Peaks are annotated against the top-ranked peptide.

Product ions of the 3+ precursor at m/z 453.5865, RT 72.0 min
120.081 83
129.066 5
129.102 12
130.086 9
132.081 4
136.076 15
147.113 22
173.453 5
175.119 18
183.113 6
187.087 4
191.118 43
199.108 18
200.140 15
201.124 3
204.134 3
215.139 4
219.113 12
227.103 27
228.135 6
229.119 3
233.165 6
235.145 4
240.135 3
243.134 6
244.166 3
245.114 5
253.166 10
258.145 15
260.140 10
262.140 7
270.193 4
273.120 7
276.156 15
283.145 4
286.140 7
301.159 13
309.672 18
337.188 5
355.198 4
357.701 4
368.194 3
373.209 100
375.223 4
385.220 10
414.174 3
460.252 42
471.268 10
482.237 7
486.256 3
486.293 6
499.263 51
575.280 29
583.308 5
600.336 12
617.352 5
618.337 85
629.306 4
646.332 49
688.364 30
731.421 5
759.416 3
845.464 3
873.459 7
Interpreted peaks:
| m/z | ion |
|---|---|
| 120.081 | F immonium |
| 129.102 | y1-H2O |
| 130.086 | y1-NH3 |
| 147.113 | y1 |
| 199.108 | internal PE-CO |
| 200.140 | internal IN-CO |
| 227.103 | internal PE |
| 228.135 | internal IN |
| 253.166 | b2-NH3 |
| 258.145 | y2-H2O |
| 270.193 | b2 |
| 276.156 | y2 |
| 355.198 | y3-H2O |
| 368.194 | b3-NH3 |
| 373.209 | y3 |
| 385.220 | b3 |
| 471.268 | a4 |
| 482.237 | b4-NH3 |
| 486.293 | y4 |
| 499.263 | b4 |
| 583.308 | y5-NH3 |
| 600.336 | y5 |
| 618.337 | a5 |
| 629.306 | b5-NH3 |
| 646.332 | b5 |
| 731.421 | a6 |
| 759.416 | b6 |
| 845.464 | a7 |
| 873.459 | b7 |
Sequences that fit:
1. LRDNFINIPEK (confidence 0.99)
Theoretical neutral mass: 1357.7354 Da
Precursor error: +1.7 ppm
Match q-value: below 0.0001
Protein's organism: Fusobacterium nucleatum
Observed mass: 1357.738 Da

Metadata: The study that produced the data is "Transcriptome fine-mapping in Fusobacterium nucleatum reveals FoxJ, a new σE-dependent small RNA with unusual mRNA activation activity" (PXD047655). This sample is of Fusobacterium nucleatum subsp. nucleatum ATCC 23726 origin. Gel band excision with in-gel trypsin digestion, or reduction/alkylation, acetone precipitation, Lys-C/trypsin digestion of total protein; nanoLC-MS/MS on Orbitrap Fusion ETD with EASY-nLC 1000; MaxQuant label-free quantification. The enzyme used for digestion was trypsin. Measured on Orbitrap Fusion (HCD).